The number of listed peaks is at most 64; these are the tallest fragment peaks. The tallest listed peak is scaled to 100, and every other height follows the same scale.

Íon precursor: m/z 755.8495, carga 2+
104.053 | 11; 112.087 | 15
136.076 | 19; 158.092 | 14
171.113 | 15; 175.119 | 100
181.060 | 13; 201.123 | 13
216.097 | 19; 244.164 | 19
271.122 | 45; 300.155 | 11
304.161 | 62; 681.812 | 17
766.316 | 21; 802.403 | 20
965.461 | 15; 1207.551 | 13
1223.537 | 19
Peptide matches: {"MREEYGIQAEER": "near certain, 99%"}
Modifications: none
Calculated monoisotopic mass: 1509.6882 Da
Precursor error: -2.5 ppm
Backbone bonds with an ion: 5 of 11
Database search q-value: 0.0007
Protein match: Synemin (SYNM, O15061)
Precursor neutral mass: 1509.684 Da
Residues whose order the peaks leave open: M1-E4, I7-E10
Fragment matches: 175.12 -> y1 | 304.16 -> y2 | 802.40 -> y7 | 965.46 -> y8 | 766.32 -> b6 | 158.09 -> y1-17 | 681.81 -> y11-17^2 | 271.12 -> b2-17 | 171.11 -> internal GI | 104.05 -> imm M | 112.09 -> imm R-17 | 136.08 -> imm Y

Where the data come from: Organism of origin: Homo sapiens. Experimental condition: material: skin, forearm (sun-exposed). The digesting enzyme was trypsin. MS instrument: LTQ Orbitrap Velos.